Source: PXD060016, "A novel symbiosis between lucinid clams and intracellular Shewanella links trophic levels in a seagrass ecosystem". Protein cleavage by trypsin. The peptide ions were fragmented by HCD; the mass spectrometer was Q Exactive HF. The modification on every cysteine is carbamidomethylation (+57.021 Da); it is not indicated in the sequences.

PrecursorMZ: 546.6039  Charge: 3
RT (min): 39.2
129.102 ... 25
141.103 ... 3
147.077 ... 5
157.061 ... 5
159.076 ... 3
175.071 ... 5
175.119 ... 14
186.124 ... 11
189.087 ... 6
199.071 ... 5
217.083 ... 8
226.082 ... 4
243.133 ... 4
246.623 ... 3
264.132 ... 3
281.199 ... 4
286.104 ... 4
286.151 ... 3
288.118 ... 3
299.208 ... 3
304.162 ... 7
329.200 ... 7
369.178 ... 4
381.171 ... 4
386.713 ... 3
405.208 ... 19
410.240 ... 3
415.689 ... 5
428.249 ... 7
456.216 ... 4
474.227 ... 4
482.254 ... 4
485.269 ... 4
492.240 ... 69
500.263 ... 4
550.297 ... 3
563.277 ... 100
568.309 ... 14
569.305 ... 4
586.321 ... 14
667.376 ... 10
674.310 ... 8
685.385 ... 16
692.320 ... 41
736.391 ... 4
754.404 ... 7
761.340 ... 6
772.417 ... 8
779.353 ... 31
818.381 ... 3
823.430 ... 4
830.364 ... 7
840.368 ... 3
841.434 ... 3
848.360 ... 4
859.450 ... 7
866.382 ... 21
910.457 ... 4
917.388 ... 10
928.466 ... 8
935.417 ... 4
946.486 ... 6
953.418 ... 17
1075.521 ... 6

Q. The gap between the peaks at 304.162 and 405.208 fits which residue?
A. The difference is 101.046, which corresponds to threonine (T), residue mass 101.048.

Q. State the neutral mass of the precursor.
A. 1636.790 Da = 3 × (m/z − 1.00728).

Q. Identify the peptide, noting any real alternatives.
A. GKIEGTVSSSEASTER
Est. probability: 0.98

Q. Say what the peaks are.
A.
141.103  b3-H2O²⁺
147.077  SS-CO internal
157.061  SS-H2O internal
159.076  GT internal
175.071  SS internal
175.119  y1
186.124  b2
189.087  ST internal
199.071  SE-H2O internal
217.083  SE internal
243.133  IE internal
246.623  y4²⁺
281.199  b3-H2O
286.151  y2-H2O
288.118  EGT internal
299.208  b3
304.162  y2
381.171  y7-H2O²⁺
386.713  b8²⁺
405.208  y3
410.240  b4-H2O
428.249  b4
474.227  y4-H2O
485.269  b5
492.240  y4
563.277  y5
568.309  b6-H2O
586.321  b6
667.376  b7-H2O
674.310  y6-H2O
685.385  b7
692.320  y6
754.404  b8-H2O
761.340  y7-H2O
772.417  b8
779.353  y7
841.434  b9-H2O
859.450  b9
866.382  y8
928.466  b10-H2O
946.486  b10
953.418  y9
1075.521  b11